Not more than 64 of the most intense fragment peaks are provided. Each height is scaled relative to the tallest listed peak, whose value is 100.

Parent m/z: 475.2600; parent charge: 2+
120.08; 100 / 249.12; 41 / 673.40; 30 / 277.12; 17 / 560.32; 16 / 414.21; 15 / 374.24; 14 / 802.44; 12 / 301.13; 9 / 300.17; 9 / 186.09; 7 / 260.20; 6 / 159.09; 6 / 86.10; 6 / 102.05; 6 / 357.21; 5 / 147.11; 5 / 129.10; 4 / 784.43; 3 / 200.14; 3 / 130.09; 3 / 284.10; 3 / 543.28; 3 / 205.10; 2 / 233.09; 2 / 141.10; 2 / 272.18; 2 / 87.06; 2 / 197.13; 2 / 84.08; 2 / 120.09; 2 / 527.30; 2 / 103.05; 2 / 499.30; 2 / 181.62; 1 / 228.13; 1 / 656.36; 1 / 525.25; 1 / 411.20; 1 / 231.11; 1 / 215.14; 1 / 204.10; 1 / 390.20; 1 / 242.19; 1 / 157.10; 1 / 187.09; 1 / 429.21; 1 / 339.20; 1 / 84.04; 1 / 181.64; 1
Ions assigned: y1 +K at 147.11 | y2 +L at 260.20 | y3 +N at 374.24 | y4 +W at 560.32 | y5 +L at 673.40 | y6 +E at 802.44 | b2 +FE at 277.12 | b3 +L at 390.20 | y1-H2O at 129.10 | y1-NH3 at 130.09 | y2-H2O at 242.19 | y3-NH3 at 357.21 | y6-H2O at 784.43 | a2 at 249.12 | internal-NL-CO at 200.14 | internal-NL at 228.13 | internal-LW-CO at 272.18 | internal-LW at 300.17 | internal-WN at 301.13 | internal-ELW-H2O at 411.20 | internal-LWN at 414.21 | internal-ELW at 429.21 | internal-LWNL at 527.30 | immonium E-H2O at 84.04 | immonium K-NH3 at 84.08 | immonium L/I at 86.10 | immonium N at 87.06 | immonium E at 102.05 | immonium F at 120.08 | immonium W at 159.09
Sequence: FELWNLK (confident, 99%)
Mods: none; Chemical formula: C47H68N10O11; Calculated mass: 948.5069 Da; Share of listed intensity explained: 90%; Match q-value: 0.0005; Observed mass: 948.505 Da

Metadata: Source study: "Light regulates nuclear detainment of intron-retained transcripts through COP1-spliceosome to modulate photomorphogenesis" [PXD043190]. Source species: Arabidopsis thaliana. Recorded for this sample: genotype: DCS3 overexpression (HA tag); treatment: immunoprecipitation bait DCS3 (HA tag). Protease used: trypsin. Acquired on Orbitrap Fusion with HCD.